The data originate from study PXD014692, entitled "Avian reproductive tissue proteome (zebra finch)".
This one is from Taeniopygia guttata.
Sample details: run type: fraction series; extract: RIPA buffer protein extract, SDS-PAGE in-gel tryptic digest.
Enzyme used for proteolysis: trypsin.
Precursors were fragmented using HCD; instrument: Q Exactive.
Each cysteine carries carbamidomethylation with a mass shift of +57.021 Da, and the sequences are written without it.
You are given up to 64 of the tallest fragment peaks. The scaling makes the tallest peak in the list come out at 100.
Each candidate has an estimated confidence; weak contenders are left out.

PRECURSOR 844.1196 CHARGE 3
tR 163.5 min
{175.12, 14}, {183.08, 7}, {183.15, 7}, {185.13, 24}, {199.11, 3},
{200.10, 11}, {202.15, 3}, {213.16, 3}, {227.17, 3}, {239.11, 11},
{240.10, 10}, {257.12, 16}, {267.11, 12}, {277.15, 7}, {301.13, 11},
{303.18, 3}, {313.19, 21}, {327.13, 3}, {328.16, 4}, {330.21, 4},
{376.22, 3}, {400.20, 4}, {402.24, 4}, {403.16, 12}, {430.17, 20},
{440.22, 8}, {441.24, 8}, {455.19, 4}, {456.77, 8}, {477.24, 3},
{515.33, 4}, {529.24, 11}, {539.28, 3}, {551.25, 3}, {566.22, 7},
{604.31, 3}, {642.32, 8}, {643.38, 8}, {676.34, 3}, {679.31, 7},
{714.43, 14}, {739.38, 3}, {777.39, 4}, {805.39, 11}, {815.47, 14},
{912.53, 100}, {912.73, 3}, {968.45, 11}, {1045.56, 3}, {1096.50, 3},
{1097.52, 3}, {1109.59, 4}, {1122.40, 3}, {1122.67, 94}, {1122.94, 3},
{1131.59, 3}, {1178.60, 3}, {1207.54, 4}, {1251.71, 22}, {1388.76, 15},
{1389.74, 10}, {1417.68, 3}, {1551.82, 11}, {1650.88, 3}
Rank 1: LAQQYYLVYHEPIPTAQLVQR
ID confidence: 99%
Theoretical neutral mass: 2529.3380 Da
Share of listed intensity explained: 79%
Bonds covered: 17 of 20
Taxon: Taeniopygia guttata
Neutral mass: 2529.337 Da
Residues the ladder does not order: L1-A2, Y6-L7, P12-I13
Ion assignments:
{175.12, 14} y1, {183.08, 7} ?, {183.15, 7} ?, {185.13, 24} b2, {199.11, 3} int PT,
{200.10, 11} int AQ, {202.15, 3} ?, {213.16, 3} int LV, {227.17, 3} ?, {239.11, 11} int HE-CO,
{240.10, 10} ?, {257.12, 16} int QQ, {267.11, 12} int HE, {277.15, 7} int YL, {301.13, 11} int YH,
{303.18, 3} y2, {313.19, 21} b3, {327.13, 3} int YY, {328.16, 4} int AQQ, {330.21, 4} ?,
{376.22, 3} int YLV, {400.20, 4} int VYH, {402.24, 4} y3, {403.16, 12} ?, {430.17, 20} int YHE,
{440.22, 8} int YYL, {441.24, 8} b4, {455.19, 4} int QYY, {456.77, 8} y8^2, {477.24, 3} int HEPI,
{515.33, 4} y4, {529.24, 11} int VYHE, {539.28, 3} int YYLV, {551.25, 3} ?, {566.22, 7} ?,
{604.31, 3} b5, {642.32, 8} ?, {643.38, 8} y5, {676.34, 3} ?, {679.31, 7} ?,
{714.43, 14} y6, {739.38, 3} ?, {777.39, 4} ?, {805.39, 11} ?, {815.47, 14} y7,
{912.53, 100} y8, {912.73, 3} ?, {968.45, 11} ?, {1045.56, 3} y17^2, {1096.50, 3} ?,
{1097.52, 3} ?, {1109.59, 4} y18^2, {1122.40, 3} ?, {1122.67, 94} y10, {1122.94, 3} ?,
{1131.59, 3} ?, {1178.60, 3} b20^2, {1207.54, 4} ?, {1251.71, 22} y11, {1388.76, 15} y12,
{1389.74, 10} ?, {1417.68, 3} ?, {1551.82, 11} y13, {1650.88, 3} y14